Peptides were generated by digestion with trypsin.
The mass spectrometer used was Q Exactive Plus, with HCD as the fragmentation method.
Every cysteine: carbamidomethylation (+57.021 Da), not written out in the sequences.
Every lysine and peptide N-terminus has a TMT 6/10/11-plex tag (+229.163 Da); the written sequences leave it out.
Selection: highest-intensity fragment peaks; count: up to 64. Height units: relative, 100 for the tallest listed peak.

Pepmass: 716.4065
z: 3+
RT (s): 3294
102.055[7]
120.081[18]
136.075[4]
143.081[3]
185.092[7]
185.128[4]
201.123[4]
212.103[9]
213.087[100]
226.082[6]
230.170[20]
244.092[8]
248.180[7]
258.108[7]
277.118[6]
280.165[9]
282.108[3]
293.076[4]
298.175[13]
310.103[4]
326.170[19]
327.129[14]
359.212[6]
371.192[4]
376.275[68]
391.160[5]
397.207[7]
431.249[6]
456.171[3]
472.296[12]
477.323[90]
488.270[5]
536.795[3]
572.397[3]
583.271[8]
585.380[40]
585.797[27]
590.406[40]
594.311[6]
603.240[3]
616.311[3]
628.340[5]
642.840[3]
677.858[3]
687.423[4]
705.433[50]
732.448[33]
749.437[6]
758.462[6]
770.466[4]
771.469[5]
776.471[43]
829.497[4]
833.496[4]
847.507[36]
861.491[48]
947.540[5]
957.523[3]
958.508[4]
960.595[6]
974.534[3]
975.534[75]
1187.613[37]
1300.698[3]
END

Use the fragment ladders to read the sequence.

Charge 3+ and m/z 716.4065 put the neutral mass of the precursor at 2146.198 Da.

y series (read from the C-terminus; start 19.018, water plus a proton):
y1 376.275: +357.257 = K(+229.16)
y2 477.323: +101.048 = T
y3 590.406: +113.083 = L/I
y4 705.433: +115.027 = a gap consistent with D
y5 776.471: +71.038 = A
y6 847.507: +71.036 = A
y7 960.595: +113.088 = L/I
From the last y ion to the whole peptide (MH+): 1186.61 = an unresolved gap

b-ion ladder, read starting at the N-terminus, from a single proton (1.007):
b1 359.212: +358.205 = E with the terminal +229.16
b2 472.296: +113.084 = L/I
b3 585.380: +113.084 = L/I
b4 732.448: +147.068 = F
b5 861.491: +129.043 = E
b6 975.534: +114.043 = N
b8 1187.613: +212.079 = possibly D + P (order not shown)
b9 1300.698: +113.085 = L/I

From these steps alone: ELLFEN<212.079>LAA<115.027>LTK. Mass does not tell L from I, so L stands for either.

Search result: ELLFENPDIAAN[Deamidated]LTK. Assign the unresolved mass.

The gap of 212.079 is PD, calculated 212.080.
The gap of 115.027 is N[Deamidated], calculated 115.027.
Its calculated mass is 2146.193 Da, and the precursor gives 2146.198.

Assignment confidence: very strong, 99%
Explained peaks: 213.09 -> PD internal, 477.32 -> y2, 975.53 -> b6, 376.28 -> y1, 705.43 -> y4, 861.49 -> b5, 776.47 -> y5, 590.41 -> y3, 585.38 -> b3, 1187.61 -> b8, 847.51 -> y6, 732.45 -> b4, 230.17 -> intact tag, 326.17 -> PDI internal, 120.08 -> Imm-F, 327.13 -> NPD internal, 472.30 -> b2, 212.10 -> NP internal, 244.09 -> EN internal, 583.27 -> PDIAAN[Deamidated] internal, 397.21 -> PDIA internal, 258.11 -> AAN[Deamidated] internal, 102.06 -> Imm-E, 185.09 -> PD-CO internal, 226.08 -> EN-H2O internal, 277.12 -> FE internal, 960.60 -> y7, 359.21 -> b1, 758.46 -> y5-H2O, 391.16 -> FEN internal, 947.54 -> a6, 371.19 -> DIAA internal, 958.51 -> b6-NH3, 185.13 -> IA internal, 829.50 -> y6-H2O, 687.42 -> y4-H2O, 833.50 -> a5, 456.17 -> ENPD internal, 572.40 -> y3-H2O, 957.52 -> b6-H2O, 143.08 -> AA internal, 1300.70 -> b9